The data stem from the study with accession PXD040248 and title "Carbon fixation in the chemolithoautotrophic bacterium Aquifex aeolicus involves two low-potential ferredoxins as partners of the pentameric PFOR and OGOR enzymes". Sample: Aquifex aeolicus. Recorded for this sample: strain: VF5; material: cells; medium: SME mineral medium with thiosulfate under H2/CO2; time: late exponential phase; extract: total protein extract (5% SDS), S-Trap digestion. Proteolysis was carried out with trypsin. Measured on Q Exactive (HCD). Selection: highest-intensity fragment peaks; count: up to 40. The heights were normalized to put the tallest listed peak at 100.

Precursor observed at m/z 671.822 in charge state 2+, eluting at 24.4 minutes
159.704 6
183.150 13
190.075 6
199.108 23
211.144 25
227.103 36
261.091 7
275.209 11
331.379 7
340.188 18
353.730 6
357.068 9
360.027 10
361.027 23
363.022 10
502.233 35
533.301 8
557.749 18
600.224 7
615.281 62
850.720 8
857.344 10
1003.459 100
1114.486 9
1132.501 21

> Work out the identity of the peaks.
183.150 -> a2 | 199.108 -> internal PE-CO | 211.144 -> b2 | 227.103 -> internal PE | 275.209 -> y2 | 340.188 -> b3 | 502.233 -> y8 2+ | 557.749 -> y9-H2O 2+ | 615.281 -> y10 2+ | 1003.459 -> y8 | 1114.486 -> y9-H2O | 1132.501 -> y9

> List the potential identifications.
LPEPEEDEEKK
Reliability: very high
Competing matches: -

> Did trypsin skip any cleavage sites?
Cleavage was missed after K10, for a total of 1.

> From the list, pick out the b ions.
b2 and b3.

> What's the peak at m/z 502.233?
The ion observed at m/z 502.233 is y8 2+. It represents the last 8 residues (PEEDEEKK), charge 2+.

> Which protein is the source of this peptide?
BFN domain-containing protein (aq_283, O66637), residues 134 to 144.